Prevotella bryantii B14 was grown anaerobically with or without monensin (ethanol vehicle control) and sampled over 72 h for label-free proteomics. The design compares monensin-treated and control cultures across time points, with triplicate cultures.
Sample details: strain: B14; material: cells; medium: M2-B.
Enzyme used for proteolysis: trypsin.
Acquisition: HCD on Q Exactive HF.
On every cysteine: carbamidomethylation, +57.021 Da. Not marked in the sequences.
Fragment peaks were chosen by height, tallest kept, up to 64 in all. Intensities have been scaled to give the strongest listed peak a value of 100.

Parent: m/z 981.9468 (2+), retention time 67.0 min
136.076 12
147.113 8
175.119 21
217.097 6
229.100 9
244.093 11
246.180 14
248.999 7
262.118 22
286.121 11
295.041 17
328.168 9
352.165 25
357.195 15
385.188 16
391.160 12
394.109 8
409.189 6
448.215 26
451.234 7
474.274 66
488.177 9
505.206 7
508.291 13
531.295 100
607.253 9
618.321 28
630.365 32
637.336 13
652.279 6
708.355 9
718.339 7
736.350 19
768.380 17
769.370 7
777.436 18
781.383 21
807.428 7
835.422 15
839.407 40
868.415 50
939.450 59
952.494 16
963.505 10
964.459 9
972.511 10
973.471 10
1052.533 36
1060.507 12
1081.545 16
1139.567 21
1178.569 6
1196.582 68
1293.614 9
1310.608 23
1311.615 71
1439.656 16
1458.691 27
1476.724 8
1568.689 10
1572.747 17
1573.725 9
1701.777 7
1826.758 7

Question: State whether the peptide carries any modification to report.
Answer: No reportable modification.

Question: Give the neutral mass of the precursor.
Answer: 1961.879 Da, the result of (m/z minus 1.00728) times 2.

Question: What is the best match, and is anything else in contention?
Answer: FNENFDGSLASYGISADR - very high

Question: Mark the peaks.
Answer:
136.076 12 imm Y
147.113 8 ?
175.119 21 y1
217.097 6 ?
229.100 9 ?
244.093 11 internal NE
246.180 14 ?
248.999 7 ?
262.118 22 b2
286.121 11 ?
295.041 17 ?
328.168 9 ?
352.165 25 ?
357.195 15 ?
385.188 16 ?
391.160 12 b3
394.109 8 ?
409.189 6 ?
448.215 26 y4
451.234 7 ?
474.274 66 ?
488.177 9 b4-NH3
505.206 7 b4
508.291 13 ?
531.295 100 ?
607.253 9 ?
618.321 28 y6
630.365 32 ?
637.336 13 ?
652.279 6 b5
708.355 9 ?
718.339 7 ?
736.350 19 ?
768.380 17 ?
769.370 7 ?
777.436 18 ?
781.383 21 y7
807.428 7 ?
835.422 15 ?
839.407 40 ?
868.415 50 y8
939.450 59 y9
952.494 16 ?
963.505 10 ?
964.459 9 ?
972.511 10 ?
973.471 10 ?
1052.533 36 y10
1060.507 12 ?
1081.545 16 ?
1139.567 21 y11
1178.569 6 y12-H2O
1196.582 68 y12
1293.614 9 y13-H2O
1310.608 23 ?
1311.615 71 y13
1439.656 16 ?
1458.691 27 y14
1476.724 8 ?
1568.689 10 ?
1572.747 17 y15
1573.725 9 ?
1701.777 7 y16
1826.758 7 ?

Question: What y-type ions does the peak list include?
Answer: y1, y4, y6, y7, y8, y9, y10, y11, y12, y13, y14, y15 and y16.

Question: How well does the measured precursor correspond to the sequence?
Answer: Taking 981.9450 as the calculated m/z, the error equals +1.8 ppm.

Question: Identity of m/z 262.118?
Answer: At m/z 262.118: b2, corresponding to the first 2 residues (FN), charge 1+.